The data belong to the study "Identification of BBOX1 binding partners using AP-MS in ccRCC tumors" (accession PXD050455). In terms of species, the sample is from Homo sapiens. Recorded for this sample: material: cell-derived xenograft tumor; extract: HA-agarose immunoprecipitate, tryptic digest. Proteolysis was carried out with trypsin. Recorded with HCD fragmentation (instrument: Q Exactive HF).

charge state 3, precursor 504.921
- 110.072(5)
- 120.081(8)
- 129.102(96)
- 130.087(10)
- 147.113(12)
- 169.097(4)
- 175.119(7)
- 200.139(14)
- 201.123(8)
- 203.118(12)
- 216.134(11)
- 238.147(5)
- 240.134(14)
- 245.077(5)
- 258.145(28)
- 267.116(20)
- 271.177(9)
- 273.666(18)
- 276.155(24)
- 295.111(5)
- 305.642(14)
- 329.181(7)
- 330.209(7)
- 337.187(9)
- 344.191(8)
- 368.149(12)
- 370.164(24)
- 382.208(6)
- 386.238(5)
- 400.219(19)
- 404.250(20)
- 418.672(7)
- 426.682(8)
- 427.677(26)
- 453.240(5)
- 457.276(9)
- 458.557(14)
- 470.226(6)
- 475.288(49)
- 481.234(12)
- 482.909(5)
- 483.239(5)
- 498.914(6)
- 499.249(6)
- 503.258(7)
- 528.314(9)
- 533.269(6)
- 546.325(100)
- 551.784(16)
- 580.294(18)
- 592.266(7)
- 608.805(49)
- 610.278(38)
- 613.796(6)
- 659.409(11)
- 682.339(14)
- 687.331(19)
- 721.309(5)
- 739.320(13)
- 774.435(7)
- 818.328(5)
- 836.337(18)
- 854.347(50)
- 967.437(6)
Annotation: {"147.11": "y1 +K", "276.16": "y2 +E", "404.25": "y3 +K", "475.29": "y4 +A", "238.15": "y4²⁺", "546.33": "y5 +A", "273.67": "y5²⁺", "659.41": "y6 +I", "330.21": "y6²⁺", "774.44": "y7 +D", "216.13": "b2 +SK", "344.19": "b3 +Q", "457.28": "b4 +L", "610.28": "b5 +E(al)", "305.64": "b5²⁺", "739.32": "b6 +E", "370.16": "b6²⁺", "854.35": "b7 +D", "427.68": "b7²⁺", "967.44": "b8 +I", "129.10": "y1-H2O", "130.09": "y1-NH3", "258.15": "y2-H2O", "386.24": "y3-H2O", "528.31": "y5-H2O", "592.27": "b5-H2O", "721.31": "b6-H2O", "836.34": "b7-H2O", "418.67": "b7-H2O²⁺", "498.91": "precursor-H2O³⁺", "499.25": "precursor-NH3³⁺", "200.14": "internal AK", "245.08": "internal ED", "271.18": "internal AAK", "329.18": "internal AKE", "400.22": "internal AAKE"}
Best match: SKQLEEDIAAKEK + an aluminium ion in place of three protons (+23.958 Da) (site open), good
Protein: Isoform 6 of Tropomyosin alpha-1 chain (TPM1, P09493-6)